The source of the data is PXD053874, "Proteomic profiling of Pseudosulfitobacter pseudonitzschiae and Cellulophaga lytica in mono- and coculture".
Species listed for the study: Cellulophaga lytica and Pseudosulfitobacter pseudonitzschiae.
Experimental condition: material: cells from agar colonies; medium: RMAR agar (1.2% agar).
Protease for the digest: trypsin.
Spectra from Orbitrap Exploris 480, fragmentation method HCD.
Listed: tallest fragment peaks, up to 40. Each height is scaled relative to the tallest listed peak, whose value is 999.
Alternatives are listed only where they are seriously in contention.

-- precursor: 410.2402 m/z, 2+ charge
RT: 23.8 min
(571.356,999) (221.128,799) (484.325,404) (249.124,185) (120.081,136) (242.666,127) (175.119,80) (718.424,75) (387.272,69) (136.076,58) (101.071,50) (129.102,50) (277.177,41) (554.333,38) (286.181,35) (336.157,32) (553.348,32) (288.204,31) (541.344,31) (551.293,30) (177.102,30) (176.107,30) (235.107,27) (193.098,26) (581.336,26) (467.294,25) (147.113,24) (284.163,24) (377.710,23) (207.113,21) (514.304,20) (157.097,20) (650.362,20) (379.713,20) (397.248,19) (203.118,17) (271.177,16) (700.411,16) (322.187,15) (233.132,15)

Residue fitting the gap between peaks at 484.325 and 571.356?
Gap: 87.031 | Match: serine (S) | Residue mass: 87.032

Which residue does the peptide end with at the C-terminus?
Arginine, symbol R.

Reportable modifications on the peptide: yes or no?
None.

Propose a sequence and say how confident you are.
TFSPVLR
Confidence: 0.99

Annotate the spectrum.
* 120.081 = imm. F
* 175.119 = y1
* 207.113 = internal FS-CO
* 221.128 = a2
* 235.107 = internal FS
* 242.666 = y4 2+
* 249.124 = b2
* 271.177 = y2-NH3
* 277.177 = y5-H2O 2+
* 284.163 = internal SPV
* 286.181 = y5 2+
* 288.204 = y2
* 336.157 = b3
* 387.272 = y3
* 397.248 = internal SPVL
* 467.294 = y4-NH3
* 484.325 = y4
* 553.348 = y5-H2O
* 554.333 = y5-NH3
* 571.356 = y5
* 700.411 = y6-H2O
* 718.424 = y6

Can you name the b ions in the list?
b2 and b3.

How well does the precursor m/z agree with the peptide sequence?
Since the calculated m/z is 410.2398, the error works out to +1.0 ppm.

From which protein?
Uncharacterized protein (Celly_1348, F0RHD4, Cellulophaga lytica), residues 237 to 243.